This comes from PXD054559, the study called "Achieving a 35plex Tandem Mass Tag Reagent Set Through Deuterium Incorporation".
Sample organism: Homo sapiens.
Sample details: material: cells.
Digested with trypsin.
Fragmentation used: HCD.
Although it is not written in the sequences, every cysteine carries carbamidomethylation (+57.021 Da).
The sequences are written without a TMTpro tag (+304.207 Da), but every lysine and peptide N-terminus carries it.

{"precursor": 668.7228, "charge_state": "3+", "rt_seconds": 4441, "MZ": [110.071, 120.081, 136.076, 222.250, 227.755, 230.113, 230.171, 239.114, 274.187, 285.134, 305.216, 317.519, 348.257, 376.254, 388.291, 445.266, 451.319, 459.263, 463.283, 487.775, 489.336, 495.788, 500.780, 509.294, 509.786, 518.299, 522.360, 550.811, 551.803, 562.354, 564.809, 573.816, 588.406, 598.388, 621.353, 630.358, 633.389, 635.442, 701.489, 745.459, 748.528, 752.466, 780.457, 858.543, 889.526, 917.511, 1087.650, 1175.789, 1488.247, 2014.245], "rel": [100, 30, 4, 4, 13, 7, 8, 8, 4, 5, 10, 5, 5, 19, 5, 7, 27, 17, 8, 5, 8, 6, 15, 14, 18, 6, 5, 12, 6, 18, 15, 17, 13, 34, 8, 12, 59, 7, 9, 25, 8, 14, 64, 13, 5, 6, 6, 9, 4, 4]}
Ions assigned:
m/z 451.319: y1 +K
m/z 598.388: y2 +F
m/z 745.459: y3 +F
m/z 858.543: y4 +L
m/z 1087.650: y6 +TQ
m/z 376.254: b1 +A
m/z 463.283: b2 +S
m/z 562.354: b3 +V
m/z 633.389: b4 +A
m/z 780.457: b5 +F
m/z 917.511: b6 +H
m/z 459.263: b6²⁺
m/z 509.786: b7²⁺ +T
m/z 573.816: b8²⁺ +Q
m/z 630.358: b9²⁺ +L
m/z 500.780: b7-H2O²⁺
m/z 564.809: b8-H2O²⁺
m/z 621.353: b9-H2O²⁺
m/z 348.257: a1
m/z 752.466: a5
m/z 889.526: a6
m/z 230.113: int TQ
m/z 239.114: int HT
m/z 285.134: int FH
m/z 110.071: imm(H)
m/z 120.081: imm(F)
m/z 305.216: tag ion
Rank 1: ASVAFHTQLFFK - 0.99
Theoretical neutral mass: 2003.1490 Da; Mass error: -1.2 ppm; Intensity explained: 78%; Taxon: Homo sapiens; Order not fixed by the main ion series: none